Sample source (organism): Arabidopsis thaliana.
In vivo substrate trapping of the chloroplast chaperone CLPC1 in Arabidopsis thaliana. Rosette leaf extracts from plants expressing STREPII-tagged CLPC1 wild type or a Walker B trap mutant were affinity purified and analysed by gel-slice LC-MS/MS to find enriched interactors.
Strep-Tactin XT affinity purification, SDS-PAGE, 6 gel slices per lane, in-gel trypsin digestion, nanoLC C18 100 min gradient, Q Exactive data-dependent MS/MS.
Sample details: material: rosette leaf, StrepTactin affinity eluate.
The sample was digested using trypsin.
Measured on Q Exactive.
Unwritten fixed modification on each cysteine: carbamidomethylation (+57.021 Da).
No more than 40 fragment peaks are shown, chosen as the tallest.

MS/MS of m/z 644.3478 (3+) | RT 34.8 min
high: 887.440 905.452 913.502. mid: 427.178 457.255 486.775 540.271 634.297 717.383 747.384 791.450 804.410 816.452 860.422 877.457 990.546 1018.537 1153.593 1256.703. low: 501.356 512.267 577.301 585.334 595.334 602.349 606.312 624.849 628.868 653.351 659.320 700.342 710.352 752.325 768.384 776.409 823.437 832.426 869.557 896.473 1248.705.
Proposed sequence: SRFGGELGTIPVDDLINK
Reliability: highly likely
Theoretical neutral mass: 1930.0160 Da
Precursor mass error: +2.9 ppm
Intensity explained: 73%
Observed mass: 1930.022 Da
Order taken from the database: S1-E6, D14-K18
Assignments:
457.255 → y8(2+)
540.271 → internal PVDDL
585.334 → y5-17
602.349 → y5
634.297 → b6
653.351 → internal PVDDLI
717.383 → y6
747.384 → b7
776.409 → a8
804.410 → b8
816.452 → y7
877.457 → a9
887.440 → b9-18
896.473 → y8-17
905.452 → b9
913.502 → y8
990.546 → a10
1018.537 → b10